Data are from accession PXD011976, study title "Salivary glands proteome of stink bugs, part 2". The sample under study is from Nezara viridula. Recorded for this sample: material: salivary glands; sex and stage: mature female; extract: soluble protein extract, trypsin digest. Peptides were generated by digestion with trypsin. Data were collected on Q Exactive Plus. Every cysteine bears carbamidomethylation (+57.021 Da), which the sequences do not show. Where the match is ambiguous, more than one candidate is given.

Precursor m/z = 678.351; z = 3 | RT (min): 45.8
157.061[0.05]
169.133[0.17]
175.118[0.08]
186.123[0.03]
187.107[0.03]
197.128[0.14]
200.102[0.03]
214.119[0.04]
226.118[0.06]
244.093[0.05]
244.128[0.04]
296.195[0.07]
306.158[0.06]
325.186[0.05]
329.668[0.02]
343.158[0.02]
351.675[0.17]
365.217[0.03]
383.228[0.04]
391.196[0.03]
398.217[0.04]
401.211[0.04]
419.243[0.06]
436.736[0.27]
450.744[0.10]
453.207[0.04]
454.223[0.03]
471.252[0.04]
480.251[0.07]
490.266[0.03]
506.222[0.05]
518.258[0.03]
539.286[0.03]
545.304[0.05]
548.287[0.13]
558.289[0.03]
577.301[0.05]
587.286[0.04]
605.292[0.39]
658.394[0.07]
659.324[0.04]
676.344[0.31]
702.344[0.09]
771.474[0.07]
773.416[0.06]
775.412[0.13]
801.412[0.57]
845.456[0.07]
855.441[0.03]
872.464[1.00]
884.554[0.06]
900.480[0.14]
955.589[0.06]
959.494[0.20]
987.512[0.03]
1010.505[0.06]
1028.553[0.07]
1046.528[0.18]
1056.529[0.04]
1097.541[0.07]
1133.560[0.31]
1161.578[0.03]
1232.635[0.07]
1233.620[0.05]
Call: DKFDVPVVSSSPVQELMR (near certain, 99%)
Chemical formula: C89H145N23O29S
Share of listed intensity explained: 81%
Organism: Nezara viridula
Measured neutral mass: 2032.031 Da
Order taken from the database: D1-K2
Peak identities:
y_7: 872.46
b_7: 801.41
b_5: 605.29
y_10: 1133.56
y_5: 676.34
y_7²⁺: 436.74
y_8: 959.49
y_9: 1046.53
b_6²⁺: 351.68
internal VP-CO: 169.13
internal VP: 197.13
b_8: 900.48
y_6: 775.41
y_4: 548.29
b_8²⁺: 450.74
b_6: 702.34
y_1: 175.12
y_11: 1232.64
y_8²⁺: 480.25
internal VPV: 296.20
y_3: 419.24
a_7: 773.42
b_2-H2O: 226.12
y_2: 306.16
b_4: 506.22
internal PVQ: 325.19
b_10-H2O: 1056.53
internal PVVS: 383.23
b_7²⁺: 401.21
b_2: 244.13
b_5-H2O: 587.29
y_7-NH3: 855.44
internal VS: 187.11
b_3: 391.20
b_11: 1161.58
b_9: 987.51
internal KFDV: 490.27
y_5-H2O²⁺: 329.67